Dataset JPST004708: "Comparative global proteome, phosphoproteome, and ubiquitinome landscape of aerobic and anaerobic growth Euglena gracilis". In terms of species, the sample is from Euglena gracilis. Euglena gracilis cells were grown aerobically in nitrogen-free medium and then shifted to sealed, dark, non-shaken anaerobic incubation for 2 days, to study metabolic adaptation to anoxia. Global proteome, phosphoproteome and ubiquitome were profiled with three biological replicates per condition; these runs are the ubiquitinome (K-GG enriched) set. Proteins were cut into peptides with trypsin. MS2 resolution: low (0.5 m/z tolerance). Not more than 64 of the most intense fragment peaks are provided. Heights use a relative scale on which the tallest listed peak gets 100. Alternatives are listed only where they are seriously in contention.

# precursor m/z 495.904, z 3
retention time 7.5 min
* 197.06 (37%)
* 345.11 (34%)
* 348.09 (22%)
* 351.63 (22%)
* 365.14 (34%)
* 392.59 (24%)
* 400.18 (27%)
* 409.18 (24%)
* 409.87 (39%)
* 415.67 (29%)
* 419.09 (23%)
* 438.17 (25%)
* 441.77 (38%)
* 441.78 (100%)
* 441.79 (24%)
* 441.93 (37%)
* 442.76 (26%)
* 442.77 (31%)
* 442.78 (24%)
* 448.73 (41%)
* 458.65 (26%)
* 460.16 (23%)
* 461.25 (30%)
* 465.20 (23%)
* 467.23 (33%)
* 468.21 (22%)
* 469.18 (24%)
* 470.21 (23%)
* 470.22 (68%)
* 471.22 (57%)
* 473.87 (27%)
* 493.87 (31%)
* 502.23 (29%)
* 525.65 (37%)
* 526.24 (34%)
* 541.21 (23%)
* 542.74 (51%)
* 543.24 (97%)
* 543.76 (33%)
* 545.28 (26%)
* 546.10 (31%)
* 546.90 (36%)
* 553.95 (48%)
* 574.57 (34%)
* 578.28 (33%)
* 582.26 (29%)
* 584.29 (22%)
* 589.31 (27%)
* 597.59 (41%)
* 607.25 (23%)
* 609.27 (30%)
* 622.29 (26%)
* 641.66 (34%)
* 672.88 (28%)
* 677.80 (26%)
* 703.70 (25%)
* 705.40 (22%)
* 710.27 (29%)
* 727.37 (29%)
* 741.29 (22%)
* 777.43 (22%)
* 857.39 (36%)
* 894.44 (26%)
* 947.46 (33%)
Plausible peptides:
  MAQAHGYGSIASHR	0.99
Modified residues: none
Monoisotopic mass: 1484.6943 Da
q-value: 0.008
Fragment matches: y4 at 470.22, y7 at 727.37, y9 at 947.46, y10^2+ at 543.24, y11^2+ at 578.28, y13^2+ at 677.80, b13^3+ at 438.17, b7-18 at 741.29